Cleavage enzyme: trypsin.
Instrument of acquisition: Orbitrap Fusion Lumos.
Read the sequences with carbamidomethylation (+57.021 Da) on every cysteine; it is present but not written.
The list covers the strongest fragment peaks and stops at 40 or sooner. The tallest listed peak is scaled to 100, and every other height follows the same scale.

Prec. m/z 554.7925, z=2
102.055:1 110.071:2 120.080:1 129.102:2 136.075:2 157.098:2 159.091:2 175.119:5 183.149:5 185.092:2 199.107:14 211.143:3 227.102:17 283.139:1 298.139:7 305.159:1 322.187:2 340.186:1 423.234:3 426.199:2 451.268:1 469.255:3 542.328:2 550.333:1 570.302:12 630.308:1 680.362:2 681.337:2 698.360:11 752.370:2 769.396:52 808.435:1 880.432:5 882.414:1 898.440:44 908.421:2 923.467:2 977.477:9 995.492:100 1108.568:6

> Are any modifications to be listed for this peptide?
No modification to report.

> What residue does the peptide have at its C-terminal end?
R, arginine.

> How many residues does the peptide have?
The peptide has 9 residues.

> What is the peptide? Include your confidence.
1) IPEAQTFFR 99%

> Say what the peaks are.
immonium E = 102.055, immonium F = 120.080, y1 = 175.119, a2 = 183.149, int. PE-28 = 199.107, b2 = 211.143, int. PE = 227.102, int. PEA = 298.139, y2-17 = 305.159, y2 = 322.187, b3 = 340.186, int. PEAQ = 426.199, y3 = 469.255, y4 = 570.302, y5-17 = 681.337, y5 = 698.360, y6-17 = 752.370, y6 = 769.396, y7-18 = 880.432, y7 = 898.440, y8-18 = 977.477, y8 = 995.492, prec = 1108.568

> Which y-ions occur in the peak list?
y1, y2, y3, y4, y5, y6, y7 and y8.

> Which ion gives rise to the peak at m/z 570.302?
The identity of the m/z 570.302 peak is y4: the last 4 residues (TFFR), charge 1+.